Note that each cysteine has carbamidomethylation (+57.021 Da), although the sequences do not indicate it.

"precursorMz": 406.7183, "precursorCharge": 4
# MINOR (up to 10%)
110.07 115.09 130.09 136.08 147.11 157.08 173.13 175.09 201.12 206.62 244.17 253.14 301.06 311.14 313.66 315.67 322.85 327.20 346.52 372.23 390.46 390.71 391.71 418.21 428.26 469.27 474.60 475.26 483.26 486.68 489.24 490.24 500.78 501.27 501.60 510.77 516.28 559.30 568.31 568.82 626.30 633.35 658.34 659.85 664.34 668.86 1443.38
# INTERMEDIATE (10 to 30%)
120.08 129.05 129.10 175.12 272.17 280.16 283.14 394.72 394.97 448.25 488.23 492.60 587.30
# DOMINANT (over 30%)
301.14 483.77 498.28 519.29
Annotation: {"y1": 175.12, "y3": 418.21, "y4": 489.24, "y5": 626.30, "y5 2+": 313.66, "y6 2+": 391.71, "y7 2+": 448.25, "y8 2+": 483.77, "y8 3+": 322.85, "y9 2+": 519.29, "y9 3+": 346.52, "y10 2+": 568.82, "y11 2+": 633.35, "y12 3+": 474.60, "y13 3+": 498.28, "b4": 488.23, "b5": 587.30, "b6": 658.34, "b10 2+": 568.31, "y8-NH3 2+": 475.26, "y9-NH3 2+": 510.77, "a2": 175.09, "imm. H": 110.07}
Top hit: MAREVAALRHANER, probability 99%
Formula: C66H114N26O20S | Protein match: Galactosylceramide sulfotransferase (GAL3ST1, Q99999) | Location: 327-340 | Taxon: Homo sapiens | Precursor neutral mass: 1622.844 Da

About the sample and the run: The biological material was derived from Homo sapiens. The peptides come from proteins digested with trypsin. Fragmentation was done with HCD.